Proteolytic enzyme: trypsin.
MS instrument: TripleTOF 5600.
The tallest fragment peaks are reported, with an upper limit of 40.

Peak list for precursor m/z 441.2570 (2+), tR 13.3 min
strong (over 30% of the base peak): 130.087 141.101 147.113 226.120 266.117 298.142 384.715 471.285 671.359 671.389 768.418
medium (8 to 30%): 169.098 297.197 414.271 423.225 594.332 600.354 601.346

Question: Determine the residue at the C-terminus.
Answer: Lysine (K)

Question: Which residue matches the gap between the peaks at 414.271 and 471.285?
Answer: The spacing comes out at 57.014. That corresponds to glycine (G), residue mass 57.021.

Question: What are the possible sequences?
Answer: LPAEGPAVK (prob. 99%)

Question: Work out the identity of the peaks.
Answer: 130.087 [y1-NH3], 141.101 [PA-CO internal], 147.113 [y1], 169.098 [PA internal], 384.715 [y8++], 414.271 [y4], 471.285 [y5], 671.359 [y7], 768.418 [y8]